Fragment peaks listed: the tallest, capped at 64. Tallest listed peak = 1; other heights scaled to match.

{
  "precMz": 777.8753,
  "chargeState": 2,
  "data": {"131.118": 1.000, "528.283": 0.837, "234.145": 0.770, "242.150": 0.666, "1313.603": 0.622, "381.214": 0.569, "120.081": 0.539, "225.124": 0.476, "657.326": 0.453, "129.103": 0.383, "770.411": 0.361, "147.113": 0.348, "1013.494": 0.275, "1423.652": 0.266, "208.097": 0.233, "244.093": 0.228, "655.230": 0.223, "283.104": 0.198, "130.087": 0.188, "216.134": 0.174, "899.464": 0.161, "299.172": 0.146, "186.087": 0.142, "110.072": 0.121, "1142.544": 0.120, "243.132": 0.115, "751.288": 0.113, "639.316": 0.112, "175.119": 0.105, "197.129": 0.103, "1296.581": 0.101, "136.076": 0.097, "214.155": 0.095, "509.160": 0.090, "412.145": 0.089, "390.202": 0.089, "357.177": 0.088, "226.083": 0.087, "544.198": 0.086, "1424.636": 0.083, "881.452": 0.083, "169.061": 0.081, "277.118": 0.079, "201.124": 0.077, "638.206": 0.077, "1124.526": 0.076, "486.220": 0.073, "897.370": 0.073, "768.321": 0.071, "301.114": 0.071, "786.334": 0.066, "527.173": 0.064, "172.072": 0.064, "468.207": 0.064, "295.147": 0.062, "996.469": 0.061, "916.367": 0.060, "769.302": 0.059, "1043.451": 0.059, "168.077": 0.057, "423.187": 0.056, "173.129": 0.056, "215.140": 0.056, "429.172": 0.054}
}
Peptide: IQGNENELEFFSK
How sure: 99%
Also possible: n/a
Modified residues: none
Chemical formula: C69H103N17O24
Error: -0.1 ppm
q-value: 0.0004
Residues whose order the peaks leave open: I1-Q2, N6-E7
Explained peaks: {"528.283": "y4", "234.145": "y2", "242.150": "b2", "1313.603": "y11", "381.214": "y3", "120.081": "imm. F", "225.124": "b2-NH3", "657.326": "y5", "129.103": "y1-H2O", "770.411": "y6", "147.113": "y1", "1013.494": "y8", "1423.652": "y12-H2O", "244.093": "internal NE", "283.104": "internal GNE-H2O", "130.087": "y1-NH3", "216.134": "y2-H2O", "299.172": "b3", "186.087": "internal QG", "1142.544": "y9", "243.132": "internal EL", "639.316": "y5-H2O", "1296.581": "y11-NH3", "214.155": "a2", "390.202": "internal LEF", "357.177": "internal NEL", "226.083": "internal NE-H2O", "1424.636": "y12-NH3", "277.118": "internal EF", "1124.526": "y9-H2O", "486.220": "internal ENEL", "768.321": "b7-NH3", "301.114": "internal GNE", "172.072": "internal GN", "295.147": "internal FF", "996.469": "y8-NH3", "215.140": "internal EL-CO", "429.172": "internal QGNE"}

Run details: Organisms in this study: Spodoptera frugiperda and Trichoplusia ni. Sample conditions: strain: Sf21; material: cells; extract: tryptic peptides, high pH reversed-phase prefractionated; method: MaxQuant Andromeda peak list, HCD FTMS. The digest was prepared with trypsin. Note that fragments of known charge are reported as if singly charged.